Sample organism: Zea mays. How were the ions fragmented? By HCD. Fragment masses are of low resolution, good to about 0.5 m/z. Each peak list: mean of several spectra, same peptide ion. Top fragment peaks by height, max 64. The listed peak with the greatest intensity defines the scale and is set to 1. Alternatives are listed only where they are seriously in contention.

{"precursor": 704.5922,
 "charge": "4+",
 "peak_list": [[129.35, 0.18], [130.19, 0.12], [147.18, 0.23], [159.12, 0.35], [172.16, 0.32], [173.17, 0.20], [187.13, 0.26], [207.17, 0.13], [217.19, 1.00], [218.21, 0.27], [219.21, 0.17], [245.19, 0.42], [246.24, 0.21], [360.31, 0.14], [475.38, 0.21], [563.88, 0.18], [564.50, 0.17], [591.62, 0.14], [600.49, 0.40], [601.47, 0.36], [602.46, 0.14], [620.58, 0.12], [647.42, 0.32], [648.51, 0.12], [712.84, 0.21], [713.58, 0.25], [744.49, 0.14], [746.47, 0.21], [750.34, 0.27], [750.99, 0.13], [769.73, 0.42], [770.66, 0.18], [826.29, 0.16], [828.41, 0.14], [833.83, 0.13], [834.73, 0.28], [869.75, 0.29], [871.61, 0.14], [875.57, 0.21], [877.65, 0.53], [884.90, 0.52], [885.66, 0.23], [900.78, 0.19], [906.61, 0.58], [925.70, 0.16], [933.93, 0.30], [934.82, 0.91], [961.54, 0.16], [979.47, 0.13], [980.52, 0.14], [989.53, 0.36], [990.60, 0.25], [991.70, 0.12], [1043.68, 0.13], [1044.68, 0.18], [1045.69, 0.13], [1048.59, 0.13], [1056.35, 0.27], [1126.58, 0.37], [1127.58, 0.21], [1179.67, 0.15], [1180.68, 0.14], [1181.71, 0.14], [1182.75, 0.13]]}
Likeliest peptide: VSFSFHGGMQSLINALHNEVGDDNVK
Probability: 99%
Mods: none
Molecular formula: C122H187N35O40S
Calculated mass: 2814.3395 Da
Backbone bonds with an ion: 19 of 25
Fragment matches: y1 = 147.18, a2 = 159.12, b2 = 187.13, y2 = 246.24, y3 = 360.31, y4 = 475.38, y10++ = 563.88, y11++ = 620.58, y6 = 647.42, y6 iso1 = 648.51, y13++ = 712.84, y7 = 746.47, y21+++ = 750.34, y14++ = 769.73, y15++ = 826.29, y23+++ = 828.41, y16++ = 869.75, y8 = 875.57, y17++ = 933.93, y9 = 989.53, y9 iso1 = 990.60, y20++ = 1056.35, y10 = 1126.58, y10 iso1 = 1127.58